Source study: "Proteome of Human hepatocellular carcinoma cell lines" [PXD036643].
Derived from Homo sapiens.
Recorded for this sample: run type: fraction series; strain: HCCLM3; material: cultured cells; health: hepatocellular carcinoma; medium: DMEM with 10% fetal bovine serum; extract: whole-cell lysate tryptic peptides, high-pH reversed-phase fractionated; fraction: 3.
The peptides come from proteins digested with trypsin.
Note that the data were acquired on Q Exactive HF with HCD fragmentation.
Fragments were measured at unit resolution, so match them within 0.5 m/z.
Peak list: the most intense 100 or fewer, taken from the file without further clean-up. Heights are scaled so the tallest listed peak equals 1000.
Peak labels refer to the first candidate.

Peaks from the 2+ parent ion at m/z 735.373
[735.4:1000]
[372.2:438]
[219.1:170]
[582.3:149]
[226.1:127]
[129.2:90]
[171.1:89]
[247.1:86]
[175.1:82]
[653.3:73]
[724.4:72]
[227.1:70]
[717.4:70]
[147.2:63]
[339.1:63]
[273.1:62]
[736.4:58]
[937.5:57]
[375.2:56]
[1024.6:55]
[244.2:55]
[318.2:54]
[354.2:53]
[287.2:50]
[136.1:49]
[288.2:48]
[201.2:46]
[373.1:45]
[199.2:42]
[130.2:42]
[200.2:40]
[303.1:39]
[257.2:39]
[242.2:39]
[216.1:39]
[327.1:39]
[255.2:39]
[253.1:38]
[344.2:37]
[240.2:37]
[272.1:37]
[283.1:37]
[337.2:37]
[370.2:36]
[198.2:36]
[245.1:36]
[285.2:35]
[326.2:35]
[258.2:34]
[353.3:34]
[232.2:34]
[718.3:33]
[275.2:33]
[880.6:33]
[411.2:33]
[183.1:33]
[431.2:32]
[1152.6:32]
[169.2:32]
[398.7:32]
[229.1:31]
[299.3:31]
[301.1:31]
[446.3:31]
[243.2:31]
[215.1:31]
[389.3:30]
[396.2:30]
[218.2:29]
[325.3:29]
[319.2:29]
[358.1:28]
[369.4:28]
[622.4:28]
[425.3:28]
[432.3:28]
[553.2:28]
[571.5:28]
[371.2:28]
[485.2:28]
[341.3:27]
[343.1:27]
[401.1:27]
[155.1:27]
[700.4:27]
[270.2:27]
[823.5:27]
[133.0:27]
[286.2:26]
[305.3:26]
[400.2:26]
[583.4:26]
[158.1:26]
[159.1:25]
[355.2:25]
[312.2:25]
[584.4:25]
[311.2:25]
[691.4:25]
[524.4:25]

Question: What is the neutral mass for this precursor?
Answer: With 1.00728 as the proton mass, (m/z − 1.00728) × 2 = 1468.731 Da.

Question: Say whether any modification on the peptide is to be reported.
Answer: Nope.

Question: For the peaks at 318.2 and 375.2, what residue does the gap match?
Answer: Here the gap is 57.0, a match for glycine (G) with its residue mass of 57.0.

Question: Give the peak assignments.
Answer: 147.2 [y1], 219.1 [a2], 229.1 [b2-18], 247.1 [b2], 257.2 [y2-18], 275.2 [y2], 318.2 [b3], 354.2 [y3-18], 372.2 [y3], 373.1 [y3 isotope], 375.2 [b4], 446.3 [b5], 485.2 [y4], 582.3 [y5], 583.4 [y5 isotope], 653.3 [y6], 724.4 [y7], 823.5 [y8], 880.6 [y9], 937.5 [y10], 1024.6 [y11], 1152.6 [y13]

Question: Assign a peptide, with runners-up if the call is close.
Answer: DMAGASGGVAAPLPQK
Conf.: 99%

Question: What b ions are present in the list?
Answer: b2, b3, b4 and b5.

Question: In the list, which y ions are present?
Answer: y1, y2, y3, y4, y5, y6, y7, y8, y9, y10, y11 and y13.